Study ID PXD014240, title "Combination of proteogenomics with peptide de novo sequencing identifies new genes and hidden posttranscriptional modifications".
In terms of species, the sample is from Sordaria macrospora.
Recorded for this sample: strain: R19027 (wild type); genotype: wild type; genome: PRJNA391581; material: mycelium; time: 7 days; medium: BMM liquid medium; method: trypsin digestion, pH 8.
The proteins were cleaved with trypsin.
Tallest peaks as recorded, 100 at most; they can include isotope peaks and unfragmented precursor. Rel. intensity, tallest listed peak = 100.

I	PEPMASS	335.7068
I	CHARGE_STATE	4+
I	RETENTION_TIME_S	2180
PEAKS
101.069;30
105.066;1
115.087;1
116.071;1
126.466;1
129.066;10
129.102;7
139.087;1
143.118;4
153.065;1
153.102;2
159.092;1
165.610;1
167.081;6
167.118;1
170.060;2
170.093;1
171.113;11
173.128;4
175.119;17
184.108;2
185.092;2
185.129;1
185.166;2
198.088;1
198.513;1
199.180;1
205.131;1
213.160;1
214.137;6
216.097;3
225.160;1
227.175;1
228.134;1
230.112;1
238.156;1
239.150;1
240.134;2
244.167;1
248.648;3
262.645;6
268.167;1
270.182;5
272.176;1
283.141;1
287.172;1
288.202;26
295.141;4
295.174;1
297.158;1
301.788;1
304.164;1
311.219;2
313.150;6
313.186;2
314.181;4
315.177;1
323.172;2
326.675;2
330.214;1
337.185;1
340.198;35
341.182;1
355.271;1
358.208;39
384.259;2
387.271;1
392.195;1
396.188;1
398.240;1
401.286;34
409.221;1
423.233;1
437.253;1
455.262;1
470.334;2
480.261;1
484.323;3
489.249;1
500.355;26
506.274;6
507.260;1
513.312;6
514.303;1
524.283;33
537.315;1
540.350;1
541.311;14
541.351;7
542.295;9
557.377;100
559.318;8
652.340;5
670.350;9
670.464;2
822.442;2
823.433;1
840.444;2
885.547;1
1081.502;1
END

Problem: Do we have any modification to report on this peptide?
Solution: None.

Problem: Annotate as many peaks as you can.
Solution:
- 175.119: y1 +R
- 288.202: y2 +L
- 401.286: y3 +I
- 500.355: y4 +V
- 557.377: y5 +G
- 670.464: y6 +I
- 885.547: y8 +SQ
- 358.208: b4
- 455.262: b5 +P
- 228.134: b5++
- 542.295: b6 +S
- 670.350: b7 +Q
- 384.259: y3-NH3
- 540.350: y5-NH3
- 239.150: b3-H2O
- 240.134: b3-NH3
- 340.198: b4-H2O
- 341.182: b4-NH3
- 437.253: b5-H2O
- 524.283: b6-H2O
- 262.645: b6-H2O++
- 652.340: b7-H2O
- 326.675: b7-H2O++
- 822.442: b9-H2O
- 823.433: b9-NH3
- 330.214: a4
- 129.066: GA internal
- 143.118: IG-CO internal
- 167.081: PS-H2O internal
- 171.113: IG internal
- 185.092: PS internal
- 185.166: VI-CO internal
- 198.088: SQ-H2O internal
- 199.180: IL-CO internal
- 213.160: VI internal
- 216.097: SQ internal
- 227.175: IL internal
- 230.112: GAT internal
- 270.182: IGV internal
- 295.141: PSQ-H2O internal
- 313.150: PSQ internal
- 398.240: QIGV internal

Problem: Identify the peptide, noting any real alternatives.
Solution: KGATPSQIGVILR
Match probability: 99%
Other candidates: -